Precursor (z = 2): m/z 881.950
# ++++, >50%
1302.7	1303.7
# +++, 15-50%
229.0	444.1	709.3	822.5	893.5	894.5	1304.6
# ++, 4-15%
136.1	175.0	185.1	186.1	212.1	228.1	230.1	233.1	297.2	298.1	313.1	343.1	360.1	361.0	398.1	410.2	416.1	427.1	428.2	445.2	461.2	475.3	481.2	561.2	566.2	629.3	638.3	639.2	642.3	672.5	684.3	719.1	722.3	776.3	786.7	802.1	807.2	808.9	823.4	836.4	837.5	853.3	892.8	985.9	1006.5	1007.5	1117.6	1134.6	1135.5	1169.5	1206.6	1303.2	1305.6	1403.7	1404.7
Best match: NNMTPAQLALAYVNSR - near certain
Molecular formula: C75H123N23O24S
Explained intensity: 44%
Bond coverage: 11 of 15
Protein match: Protein tas (Tery_2669, Q111G2)
Neutral mass: 1761.885 Da
Residues the ladder does not order: P5-A6, V13-S15
Ions assigned:
ion	m/z
Imm-Y	136.1
y1	175.0
b2-NH3	212.1
b2	229.0
b3-NH3	343.1
b3	360.1
b4-NH3	444.1
b4	461.2
y4	475.3
b6	629.3
y5	638.3
y6	709.3
y7	822.5
b8-NH3	853.3
y8	893.5
y8 M+1	894.5
y9	1006.5
y10-NH3	1117.6
y10	1134.6
y10 M+1	1135.5
y12	1302.7
y13	1403.7
y13 M+1	1404.7

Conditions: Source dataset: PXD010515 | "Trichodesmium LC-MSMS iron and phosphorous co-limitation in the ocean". Sample: Trichodesmium erythraeum IMS101. Recorded for this sample: strain: IMS101. Enzymatic digestion was performed using trypsin. Note that the instrument was Orbitrap Fusion. Low-resolution MS/MS; allow 0.5 m/z on fragment masses.